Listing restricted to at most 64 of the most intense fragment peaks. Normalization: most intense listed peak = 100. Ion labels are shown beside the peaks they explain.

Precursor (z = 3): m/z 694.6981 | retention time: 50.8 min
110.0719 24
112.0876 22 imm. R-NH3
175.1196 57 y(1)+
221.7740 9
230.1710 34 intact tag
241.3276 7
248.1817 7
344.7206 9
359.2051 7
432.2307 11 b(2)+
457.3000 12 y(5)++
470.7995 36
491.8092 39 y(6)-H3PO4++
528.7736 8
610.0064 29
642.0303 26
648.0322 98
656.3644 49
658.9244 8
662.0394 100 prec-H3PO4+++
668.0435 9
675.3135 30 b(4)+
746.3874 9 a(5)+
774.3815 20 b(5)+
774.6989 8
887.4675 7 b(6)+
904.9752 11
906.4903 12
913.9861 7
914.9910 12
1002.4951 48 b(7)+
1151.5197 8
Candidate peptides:
1. [TMT6plex]-SDENVLDS[Phospho]PK[TMT6plex]QRR (99%)
Molecular formula: C78[13C]8H147N24[15N]2O31P; Precursor mass error: +2.5 ppm; Intensity explained: 50%; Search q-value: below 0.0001; Protein's organism: Mus musculus; Observed mass: 2081.072 Da; Residues the ladder does not order: S1-D2, E3-N4, P9-R12

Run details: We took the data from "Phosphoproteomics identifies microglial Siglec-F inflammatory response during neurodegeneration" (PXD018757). The sample comes from Mus musculus. Sample conditions: method: TMT labelled, phosphopeptide enrichment, LC-MS/MS. Peptides were produced with trypsin as the protease. The fragmentation method was HCD.